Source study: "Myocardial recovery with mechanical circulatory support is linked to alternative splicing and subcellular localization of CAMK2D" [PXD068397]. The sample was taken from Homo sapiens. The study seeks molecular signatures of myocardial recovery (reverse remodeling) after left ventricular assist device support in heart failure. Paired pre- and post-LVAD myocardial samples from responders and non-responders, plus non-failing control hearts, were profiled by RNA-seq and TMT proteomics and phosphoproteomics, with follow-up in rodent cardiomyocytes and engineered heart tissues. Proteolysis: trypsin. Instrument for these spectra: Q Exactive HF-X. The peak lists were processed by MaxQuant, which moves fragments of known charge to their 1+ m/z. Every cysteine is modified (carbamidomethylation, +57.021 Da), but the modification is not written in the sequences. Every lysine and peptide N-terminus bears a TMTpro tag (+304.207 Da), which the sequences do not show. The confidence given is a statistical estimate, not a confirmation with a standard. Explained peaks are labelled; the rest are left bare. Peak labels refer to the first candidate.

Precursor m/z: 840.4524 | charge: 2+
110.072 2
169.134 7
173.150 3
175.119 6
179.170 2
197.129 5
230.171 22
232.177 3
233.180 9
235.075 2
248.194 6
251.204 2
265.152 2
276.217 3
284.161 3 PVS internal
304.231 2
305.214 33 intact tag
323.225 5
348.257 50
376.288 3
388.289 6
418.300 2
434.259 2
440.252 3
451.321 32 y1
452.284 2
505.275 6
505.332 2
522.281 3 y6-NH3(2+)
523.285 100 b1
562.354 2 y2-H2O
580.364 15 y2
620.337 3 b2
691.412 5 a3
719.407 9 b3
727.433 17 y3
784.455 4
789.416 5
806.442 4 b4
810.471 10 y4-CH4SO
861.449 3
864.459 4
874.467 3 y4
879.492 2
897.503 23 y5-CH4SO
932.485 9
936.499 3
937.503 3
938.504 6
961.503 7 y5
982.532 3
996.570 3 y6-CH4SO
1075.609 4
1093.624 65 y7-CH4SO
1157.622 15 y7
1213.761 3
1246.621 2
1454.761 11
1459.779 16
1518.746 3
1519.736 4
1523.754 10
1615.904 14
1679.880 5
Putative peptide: W(+31.99)PVSM(+15.99)FEK, good
Modifications: dioxidation on W1 and oxidation on M5; Molecular formula: C65[13C]14H120N12[15N]4O21S; Calculated mass: 1678.8886 Da; Share of listed intensity explained: 57%; Bonds covered: 7 of 7; From protein: Glycogen phosphorylase, brain form (PYGB, P11216); Position in protein: 388-395; Species: Homo sapiens